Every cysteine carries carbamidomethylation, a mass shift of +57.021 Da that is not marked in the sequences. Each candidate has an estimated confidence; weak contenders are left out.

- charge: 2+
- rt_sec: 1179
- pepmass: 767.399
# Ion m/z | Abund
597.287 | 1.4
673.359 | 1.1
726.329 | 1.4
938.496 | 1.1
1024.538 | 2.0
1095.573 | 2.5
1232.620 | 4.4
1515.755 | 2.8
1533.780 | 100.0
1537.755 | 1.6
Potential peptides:
  MGLHASEIVTGYQK, probability 90%
Modified residues: none; Elemental formula: C67H108N18O21S; Bond coverage: 7 of 13; Observed mass: 1532.783 Da; Order not shown by the fragments: M1-G2, I8-V9, T10-K14
Labelled peaks:
597.287 → b(6)
673.359 → y(12)^2
726.329 → b(7)
938.496 → b(9)
1024.538 → y(9)
1095.573 → y(10)
1232.620 → y(11)
1533.780 → precursor

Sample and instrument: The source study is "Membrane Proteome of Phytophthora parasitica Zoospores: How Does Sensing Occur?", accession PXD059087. The sample under study is from Phytophthora nicotianae. Recorded for this sample: material: zoospore flagella membrane fraction; time: zoospore stage; medium: V8 liquid medium, then 2% water agar for 7 days, zoospores released in water; extract: membrane-enriched (Mem-PER), SDS-PAGE gel band in-gel tryptic digest. Enzyme used for proteolysis: trypsin. The instrument used was timsTOF Pro.